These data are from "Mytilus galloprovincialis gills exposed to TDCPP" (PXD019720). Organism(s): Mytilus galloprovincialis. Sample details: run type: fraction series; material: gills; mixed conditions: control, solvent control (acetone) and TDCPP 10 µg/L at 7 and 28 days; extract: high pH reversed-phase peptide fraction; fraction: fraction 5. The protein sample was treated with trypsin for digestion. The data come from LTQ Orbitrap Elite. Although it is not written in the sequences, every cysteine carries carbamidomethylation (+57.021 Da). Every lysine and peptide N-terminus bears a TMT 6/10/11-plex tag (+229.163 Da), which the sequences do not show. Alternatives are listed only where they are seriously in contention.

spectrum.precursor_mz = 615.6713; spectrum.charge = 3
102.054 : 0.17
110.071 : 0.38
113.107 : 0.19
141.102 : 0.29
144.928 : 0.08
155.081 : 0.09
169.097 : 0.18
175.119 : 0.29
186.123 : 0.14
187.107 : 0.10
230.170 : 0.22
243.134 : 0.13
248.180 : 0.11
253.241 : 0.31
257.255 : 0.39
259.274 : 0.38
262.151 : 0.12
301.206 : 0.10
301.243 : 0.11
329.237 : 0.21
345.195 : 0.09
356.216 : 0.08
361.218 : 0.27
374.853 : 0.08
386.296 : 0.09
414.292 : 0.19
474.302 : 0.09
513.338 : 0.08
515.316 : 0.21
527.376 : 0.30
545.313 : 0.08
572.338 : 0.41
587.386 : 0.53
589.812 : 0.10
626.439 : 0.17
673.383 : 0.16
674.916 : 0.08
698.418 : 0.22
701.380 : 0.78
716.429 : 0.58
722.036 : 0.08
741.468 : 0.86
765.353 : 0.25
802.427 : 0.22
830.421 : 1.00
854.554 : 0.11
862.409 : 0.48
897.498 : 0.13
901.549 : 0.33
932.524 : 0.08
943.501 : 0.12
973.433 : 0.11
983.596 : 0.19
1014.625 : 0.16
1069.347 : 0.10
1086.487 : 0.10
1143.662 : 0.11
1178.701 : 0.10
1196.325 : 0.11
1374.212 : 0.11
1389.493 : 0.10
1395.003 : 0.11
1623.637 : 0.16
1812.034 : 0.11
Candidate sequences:
  AILVDLEPGTMDSVR	0.99
Calculated monoisotopic mass: 1843.9916 Da; Error: +0.2 ppm; Matched intensity: 28%; Precursor neutral mass: 1843.992 Da
Fragment assignments:
102.054 : 0.17 <immonium E>
110.071 : 0.38 <?>
113.107 : 0.19 <?>
141.102 : 0.29 <?>
144.928 : 0.08 <?>
155.081 : 0.09 <?>
169.097 : 0.18 <?>
175.119 : 0.29 <y1>
186.123 : 0.14 <?>
187.107 : 0.10 <?>
230.170 : 0.22 <cleaved tag>
243.134 : 0.13 <?>
248.180 : 0.11 <?>
253.241 : 0.31 <?>
257.255 : 0.39 <?>
259.274 : 0.38 <?>
262.151 : 0.12 <?>
301.206 : 0.10 <b1>
301.243 : 0.11 <?>
329.237 : 0.21 <?>
345.195 : 0.09 <?>
356.216 : 0.08 <?>
361.218 : 0.27 <y3>
374.853 : 0.08 <?>
386.296 : 0.09 <a2>
414.292 : 0.19 <b2>
474.302 : 0.09 <?>
513.338 : 0.08 <?>
515.316 : 0.21 <?>
527.376 : 0.30 <b3>
545.313 : 0.08 <?>
572.338 : 0.41 <?>
587.386 : 0.53 <?>
589.812 : 0.10 <?>
626.439 : 0.17 <b4>
673.383 : 0.16 <?>
674.916 : 0.08 <?>
698.418 : 0.22 <?>
701.380 : 0.78 <?>
716.429 : 0.58 <?>
722.036 : 0.08 <?>
741.468 : 0.86 <b5>
765.353 : 0.25 <y7>
802.427 : 0.22 <?>
830.421 : 1.00 <?>
854.554 : 0.11 <b6>
862.409 : 0.48 <y8>
897.498 : 0.13 <?>
901.549 : 0.33 <?>
932.524 : 0.08 <?>
943.501 : 0.12 <?>
973.433 : 0.11 <y9-H2O>
983.596 : 0.19 <b7>
1014.625 : 0.16 <?>
1069.347 : 0.10 <?>
1086.487 : 0.10 <?>
1143.662 : 0.11 <?>
1178.701 : 0.10 <?>
1196.325 : 0.11 <?>
1374.212 : 0.11 <?>
1389.493 : 0.10 <?>
1395.003 : 0.11 <?>
1623.637 : 0.16 <?>
1812.034 : 0.11 <?>